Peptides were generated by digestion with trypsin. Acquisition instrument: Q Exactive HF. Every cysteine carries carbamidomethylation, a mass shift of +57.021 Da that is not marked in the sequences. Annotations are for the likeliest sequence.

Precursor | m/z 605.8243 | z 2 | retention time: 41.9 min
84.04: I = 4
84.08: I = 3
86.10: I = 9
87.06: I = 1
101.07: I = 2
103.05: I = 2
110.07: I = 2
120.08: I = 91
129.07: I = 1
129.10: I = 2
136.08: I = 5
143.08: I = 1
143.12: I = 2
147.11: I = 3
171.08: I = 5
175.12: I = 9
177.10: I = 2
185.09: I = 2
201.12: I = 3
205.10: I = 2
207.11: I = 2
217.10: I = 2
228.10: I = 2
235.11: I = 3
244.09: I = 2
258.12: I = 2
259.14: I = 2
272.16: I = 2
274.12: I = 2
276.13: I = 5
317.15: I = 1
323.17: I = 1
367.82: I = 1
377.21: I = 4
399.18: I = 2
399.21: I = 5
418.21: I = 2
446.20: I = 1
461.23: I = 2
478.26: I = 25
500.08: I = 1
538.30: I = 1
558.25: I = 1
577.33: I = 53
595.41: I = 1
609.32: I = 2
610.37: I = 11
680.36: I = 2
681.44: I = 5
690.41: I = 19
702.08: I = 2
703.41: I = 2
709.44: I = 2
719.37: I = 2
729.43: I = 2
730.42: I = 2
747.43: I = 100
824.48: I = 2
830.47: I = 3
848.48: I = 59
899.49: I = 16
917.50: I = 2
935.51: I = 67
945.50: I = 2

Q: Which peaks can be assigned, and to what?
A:
y1 +R	175.12
y3 +TT	377.21
y4 +T	478.26
y5 +V	577.33
y6 +I	690.41
y7 +G	747.43
y8 +T	848.48
y9 +S	935.51
b2 +AG	129.07
b3 +F	276.13
y2-NH3	259.14
y4-NH3	461.23
y7-H2O	729.43
y8-H2O	830.47
y9-H2O	917.50
b3-H2O	258.12
b5-H2O	446.20
a2	101.07
internal GF-CO	177.10
internal VT	201.12
internal GF	205.10
internal FS-CO	207.11
internal FS-H2O	217.10
internal FS	235.11
internal TGI	272.16
immonium L/I	86.10
immonium F	120.08

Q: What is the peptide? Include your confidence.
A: AGFSTGIVTTTR, firm, 99%